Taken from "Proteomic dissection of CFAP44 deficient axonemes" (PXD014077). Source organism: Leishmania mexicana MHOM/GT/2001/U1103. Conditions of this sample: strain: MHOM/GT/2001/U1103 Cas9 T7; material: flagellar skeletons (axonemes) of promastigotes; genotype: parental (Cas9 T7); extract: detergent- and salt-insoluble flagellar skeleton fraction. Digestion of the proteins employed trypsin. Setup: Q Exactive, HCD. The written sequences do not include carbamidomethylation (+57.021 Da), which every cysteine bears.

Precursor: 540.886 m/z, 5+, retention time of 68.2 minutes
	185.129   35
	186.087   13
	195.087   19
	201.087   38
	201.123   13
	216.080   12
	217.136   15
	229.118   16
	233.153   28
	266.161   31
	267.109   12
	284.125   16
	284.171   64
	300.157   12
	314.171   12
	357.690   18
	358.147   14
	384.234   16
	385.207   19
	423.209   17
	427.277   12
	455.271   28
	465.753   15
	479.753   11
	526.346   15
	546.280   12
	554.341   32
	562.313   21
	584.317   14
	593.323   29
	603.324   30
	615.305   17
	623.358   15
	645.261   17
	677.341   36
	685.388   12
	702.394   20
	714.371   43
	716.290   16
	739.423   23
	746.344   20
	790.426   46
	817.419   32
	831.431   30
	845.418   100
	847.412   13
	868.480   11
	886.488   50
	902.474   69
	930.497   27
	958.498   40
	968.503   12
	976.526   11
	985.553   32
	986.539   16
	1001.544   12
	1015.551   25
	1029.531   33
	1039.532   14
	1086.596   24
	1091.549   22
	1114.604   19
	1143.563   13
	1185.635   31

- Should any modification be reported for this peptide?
  None to report.

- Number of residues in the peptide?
  24 amino acid residues.

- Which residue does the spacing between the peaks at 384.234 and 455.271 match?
  A residue mass of 71.037, that of alanine (A), matches the observed gap of 71.037.

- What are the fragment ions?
  284.17 is y2 +HK, 739.42 is y6, 886.49 is y7 +F, 985.55 is y8 +V, 1114.60 is y9 +E, 1185.64 is y10 +A, 593.32 is y10²⁺, 685.39 is y12²⁺ +AI, 384.23 is b3 +VQR, 455.27 is b4 +A, 554.34 is b5 +V, 714.37 is b6 +C, 357.69 is b6²⁺, 845.42 is b7 +M, 423.21 is b7²⁺, 958.50 is b8 +I, 479.75 is b8²⁺, 1029.53 is b9 +A, 1143.56 is b10 +N, 266.16 is y2-H2O, 868.48 is y7-H2O, 584.32 is y10-H2O²⁺, 427.28 is a4, 526.35 is a5, 817.42 is a7, 930.50 is a8, 1001.54 is a9, 185.13 is internal IA, 186.09 is internal AN, 201.09 is internal AE, 201.12 is internal EV-CO, 229.12 is internal EV, 300.16 is internal AEV, 314.17 is internal IAE, 385.21 is internal AIAE

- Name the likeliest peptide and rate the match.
  VQRAVCMIANSTAIAEVFARIDHK (confidence 0.99)

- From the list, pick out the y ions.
  y2, y6, y7, y8, y9, y10 and y12.

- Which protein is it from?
  Tubulin alpha chain (LMXM_13_0280, E9AP62), residues 468 to 491; number of other genes with the same peptide: 1.